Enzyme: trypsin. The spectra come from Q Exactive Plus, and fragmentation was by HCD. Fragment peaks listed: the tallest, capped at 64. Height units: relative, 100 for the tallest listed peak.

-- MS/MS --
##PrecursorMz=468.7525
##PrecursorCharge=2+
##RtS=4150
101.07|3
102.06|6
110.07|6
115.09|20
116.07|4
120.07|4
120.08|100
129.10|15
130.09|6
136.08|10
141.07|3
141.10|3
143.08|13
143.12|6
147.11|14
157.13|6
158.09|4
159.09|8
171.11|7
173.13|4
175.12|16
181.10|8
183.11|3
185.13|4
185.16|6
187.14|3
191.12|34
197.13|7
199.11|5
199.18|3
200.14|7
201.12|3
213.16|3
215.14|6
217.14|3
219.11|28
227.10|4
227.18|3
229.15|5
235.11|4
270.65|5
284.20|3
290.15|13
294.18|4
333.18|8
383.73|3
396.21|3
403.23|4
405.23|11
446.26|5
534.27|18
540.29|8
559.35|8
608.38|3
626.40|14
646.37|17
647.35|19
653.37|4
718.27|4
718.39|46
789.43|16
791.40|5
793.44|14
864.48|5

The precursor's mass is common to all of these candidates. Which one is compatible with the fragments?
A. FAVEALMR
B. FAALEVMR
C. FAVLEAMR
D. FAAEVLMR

B: FAALEVMR. The counts of b and y ions that match are 4 for A, 9 for B, 4 for C and 6 for D.

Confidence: near certain, 99%
Fragment matches:
y1 175.12
y3 405.23
y4 534.27
y5 647.35
y6 718.39
y7 789.43
b2 219.11
b3 290.15
b4 403.23
y1-NH3 158.09
a2 191.12
int(AA-CO) 115.09
int(AA) 143.08
int(AL-CO) 157.13
int(AL) 185.13
E immonium 102.06
F immonium 120.08